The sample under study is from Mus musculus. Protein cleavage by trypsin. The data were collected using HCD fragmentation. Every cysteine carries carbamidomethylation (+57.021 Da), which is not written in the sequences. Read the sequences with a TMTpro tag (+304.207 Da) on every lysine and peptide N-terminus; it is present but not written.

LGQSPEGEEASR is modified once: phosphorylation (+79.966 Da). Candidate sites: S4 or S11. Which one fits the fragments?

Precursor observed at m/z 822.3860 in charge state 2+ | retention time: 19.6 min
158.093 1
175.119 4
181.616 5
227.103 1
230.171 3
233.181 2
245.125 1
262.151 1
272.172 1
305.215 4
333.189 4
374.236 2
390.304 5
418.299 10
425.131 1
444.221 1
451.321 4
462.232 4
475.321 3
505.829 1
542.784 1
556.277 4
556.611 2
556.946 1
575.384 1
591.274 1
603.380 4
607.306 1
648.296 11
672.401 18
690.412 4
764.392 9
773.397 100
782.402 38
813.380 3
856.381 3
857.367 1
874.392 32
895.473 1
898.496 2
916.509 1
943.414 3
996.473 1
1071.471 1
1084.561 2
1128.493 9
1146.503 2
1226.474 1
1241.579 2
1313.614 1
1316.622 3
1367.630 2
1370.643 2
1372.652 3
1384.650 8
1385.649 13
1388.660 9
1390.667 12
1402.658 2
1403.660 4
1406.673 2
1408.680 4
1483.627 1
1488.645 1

Modification site S4, peptide LGQS[Phospho]PEGEEASR. With the modification on S4 there is a fit to y4 at 462.232, y6 at 648.296 and y8 at 874.392; with it on S11 there is not.

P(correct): 0.99
Fragment annotation: 175.12 [y1], 262.15 [y2], 333.19 [y3], 462.23 [y4], 591.27 [y5], 648.30 [y6], 874.39 [y8], 1226.47 [y11], 418.30 [b1], 475.32 [b2], 603.38 [b3], 996.47 [b6], 158.09 [y1-NH3], 245.13 [y2-NH3], 444.22 [y4-H2O], 856.38 [y8-H2O], 857.37 [y8-NH3], 943.41 [y9-H3PO4], 1071.47 [y10-H3PO4], 1128.49 [y11-H3PO4], 672.40 [b4-H3PO4], 898.50 [b6-H3PO4], 1084.56 [b8-H3PO4], 390.30 [a1], 575.38 [a3], 773.40 [p-H3PO4^2], 813.38 [p-H2O^2], 227.10 [int(PE)], 305.22 [whole tag]